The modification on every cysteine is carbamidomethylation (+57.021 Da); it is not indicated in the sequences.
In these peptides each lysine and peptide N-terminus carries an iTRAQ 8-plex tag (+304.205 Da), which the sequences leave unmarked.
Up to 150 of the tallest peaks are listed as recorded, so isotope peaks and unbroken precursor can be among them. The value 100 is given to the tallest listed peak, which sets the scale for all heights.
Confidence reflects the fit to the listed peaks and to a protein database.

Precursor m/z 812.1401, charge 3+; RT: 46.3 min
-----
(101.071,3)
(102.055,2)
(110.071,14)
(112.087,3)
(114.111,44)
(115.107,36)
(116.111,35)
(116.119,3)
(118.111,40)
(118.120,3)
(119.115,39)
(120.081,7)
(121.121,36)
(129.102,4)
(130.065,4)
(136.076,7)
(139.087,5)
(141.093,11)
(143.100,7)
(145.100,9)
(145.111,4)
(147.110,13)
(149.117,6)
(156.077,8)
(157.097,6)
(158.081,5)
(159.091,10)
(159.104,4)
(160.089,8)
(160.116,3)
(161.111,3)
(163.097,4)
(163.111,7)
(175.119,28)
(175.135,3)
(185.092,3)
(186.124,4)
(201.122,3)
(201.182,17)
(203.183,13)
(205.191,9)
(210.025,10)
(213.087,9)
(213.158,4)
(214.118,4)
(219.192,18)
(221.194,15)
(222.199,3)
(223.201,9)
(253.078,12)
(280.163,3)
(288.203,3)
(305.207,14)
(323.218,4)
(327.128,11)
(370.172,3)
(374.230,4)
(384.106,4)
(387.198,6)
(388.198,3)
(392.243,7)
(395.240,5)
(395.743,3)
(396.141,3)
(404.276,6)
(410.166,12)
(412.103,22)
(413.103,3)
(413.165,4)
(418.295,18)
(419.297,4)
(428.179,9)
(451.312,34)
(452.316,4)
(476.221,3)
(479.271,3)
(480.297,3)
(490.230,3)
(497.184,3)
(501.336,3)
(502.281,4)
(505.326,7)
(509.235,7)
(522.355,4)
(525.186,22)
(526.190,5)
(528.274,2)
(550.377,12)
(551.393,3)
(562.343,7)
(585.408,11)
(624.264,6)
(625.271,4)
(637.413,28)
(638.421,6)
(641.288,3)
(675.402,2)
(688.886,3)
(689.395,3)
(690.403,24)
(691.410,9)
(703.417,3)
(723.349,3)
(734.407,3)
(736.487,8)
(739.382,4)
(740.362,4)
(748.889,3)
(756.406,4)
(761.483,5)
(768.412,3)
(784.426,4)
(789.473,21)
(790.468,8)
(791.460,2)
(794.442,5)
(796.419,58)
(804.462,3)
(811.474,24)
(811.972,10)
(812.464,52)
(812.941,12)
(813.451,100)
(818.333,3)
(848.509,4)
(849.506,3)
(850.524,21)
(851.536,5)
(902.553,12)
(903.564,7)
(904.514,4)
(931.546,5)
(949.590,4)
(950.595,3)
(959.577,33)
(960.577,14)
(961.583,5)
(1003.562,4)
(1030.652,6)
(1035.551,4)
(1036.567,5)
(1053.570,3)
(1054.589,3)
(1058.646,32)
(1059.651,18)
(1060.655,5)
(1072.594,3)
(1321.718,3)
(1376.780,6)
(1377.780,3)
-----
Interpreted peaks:
Imm-Q	101.071
reporter ion	114.111
reporter ion	115.107
reporter ion	116.111
reporter ion	116.119
reporter ion	118.111
reporter ion	118.120
reporter ion	119.115
reporter ion	121.121
internal PDN	327.128
b1	392.243
y1	451.312
y1+i	452.316
b2	505.326
y2	550.377
b3	562.343
y3	637.413
y3+i	638.421
internal PDNTVN	641.288
y10^2	688.886
b4	690.403
b4+i	691.410
y4	736.487
b5	789.473
y5	850.524
b6	902.553
b6+i	903.564
y6	949.590
y6+i	950.595
b7	959.577
b7+i	960.577
b7+2i	961.583
a8	1030.652
b8	1058.646
b8+i	1059.651
b8+2i	1060.655
y10	1376.780
y10+i	1377.780
Call: SIGQVLGVPDNTVNVSVK (very high, 99%)
PTMs: only the fixed ones; Monoisotopic mass: 2433.4052 Da; Precursor mass error: -2.8 ppm; Intensity explained: 40%; Backbone bonds with an ion: 14 of 17; Measured neutral mass: 2433.398 Da

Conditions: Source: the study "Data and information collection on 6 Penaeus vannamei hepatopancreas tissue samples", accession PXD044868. Biological source: Penaeus vannamei. The sample: material: hepatopancreas; treatment: white spot syndrome virus infection; time: 12 h post infection. Digestion of the proteins employed trypsin. Mass spectrometer: Q Exactive HF.